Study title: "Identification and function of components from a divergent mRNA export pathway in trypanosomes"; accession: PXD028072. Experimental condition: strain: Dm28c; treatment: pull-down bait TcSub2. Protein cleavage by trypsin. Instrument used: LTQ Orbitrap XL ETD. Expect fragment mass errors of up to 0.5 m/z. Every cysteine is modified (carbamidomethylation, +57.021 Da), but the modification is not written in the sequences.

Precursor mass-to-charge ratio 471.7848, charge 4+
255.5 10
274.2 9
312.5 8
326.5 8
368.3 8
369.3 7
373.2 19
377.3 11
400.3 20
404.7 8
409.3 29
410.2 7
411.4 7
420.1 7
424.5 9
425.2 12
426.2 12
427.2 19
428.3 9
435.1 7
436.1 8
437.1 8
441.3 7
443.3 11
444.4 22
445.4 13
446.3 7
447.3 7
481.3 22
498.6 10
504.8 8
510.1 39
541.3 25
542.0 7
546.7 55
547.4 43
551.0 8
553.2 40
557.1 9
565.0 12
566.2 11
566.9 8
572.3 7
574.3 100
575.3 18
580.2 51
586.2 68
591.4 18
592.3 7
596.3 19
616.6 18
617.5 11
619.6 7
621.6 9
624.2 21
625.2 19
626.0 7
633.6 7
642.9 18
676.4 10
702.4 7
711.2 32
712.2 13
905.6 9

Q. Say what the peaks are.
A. 274.2 -> y(2), 326.5 -> b(6)^2+, 373.2 -> y(3), 404.7 -> y(7)^2+, 481.3 -> b(9)-H2O^2+, 510.1 -> y(4), 553.2 -> y(15)^3+, 574.3 -> b(11)^2+, 586.2 -> y(16)^3+, 616.6 -> y(11)^2+, 624.2 -> y(5), 905.6 -> y(8)

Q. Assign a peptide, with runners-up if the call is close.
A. KVSSIHTILPALNHVVR
Estimated confidence: 99%

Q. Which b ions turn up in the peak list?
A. b6 and b11.

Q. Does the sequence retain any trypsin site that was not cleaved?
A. 1, on the C-terminal side of K1.

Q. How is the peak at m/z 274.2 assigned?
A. The peak at m/z 274.2 is y(2): the last 2 residues (VR), charge 1+.